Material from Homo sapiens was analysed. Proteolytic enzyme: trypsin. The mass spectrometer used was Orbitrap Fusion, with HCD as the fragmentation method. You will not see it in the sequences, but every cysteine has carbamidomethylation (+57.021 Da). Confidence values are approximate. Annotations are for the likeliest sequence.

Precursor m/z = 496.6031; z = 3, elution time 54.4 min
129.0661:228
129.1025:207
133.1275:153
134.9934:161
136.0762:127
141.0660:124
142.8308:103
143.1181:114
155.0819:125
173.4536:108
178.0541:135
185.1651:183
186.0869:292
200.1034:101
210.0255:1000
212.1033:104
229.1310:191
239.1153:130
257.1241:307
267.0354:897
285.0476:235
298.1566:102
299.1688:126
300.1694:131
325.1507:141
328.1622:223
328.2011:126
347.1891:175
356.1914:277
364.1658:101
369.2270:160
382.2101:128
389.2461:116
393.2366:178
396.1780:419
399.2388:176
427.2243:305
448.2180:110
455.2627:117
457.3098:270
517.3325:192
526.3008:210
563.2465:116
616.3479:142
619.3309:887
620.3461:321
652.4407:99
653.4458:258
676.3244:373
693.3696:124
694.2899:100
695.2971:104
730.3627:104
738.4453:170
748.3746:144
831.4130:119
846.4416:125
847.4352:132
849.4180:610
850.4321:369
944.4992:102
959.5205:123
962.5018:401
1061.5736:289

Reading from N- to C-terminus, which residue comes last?
Lysine, i.e. K.

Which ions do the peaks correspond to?
393.2366 y3 +HTK[Label:13C(6)15N(2)] | 619.3309 y5 +PE | 748.3746 y6 +E | 849.4180 y7 +T | 962.5018 y8 +I | 1061.5736 y9 +V | 616.3479 y11 2+ +AV | 129.0661 b2 +AG | 186.0869 b3 +G | 257.1241 b4 +A | 328.1622 b5 +A | 427.2243 b6 +V | 526.3008 b7 +V | 730.3627 y6-H2O | 831.4130 y7-H2O | 944.4992 y8-H2O | 239.1153 b4-H2O | 229.1310 a4 | 300.1694 a5 | 399.2388 a6 | 200.1034 int(GAA)

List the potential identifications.
1. AGGAAVVITEPEHTK[Label:13C(6)15N(2)], 99%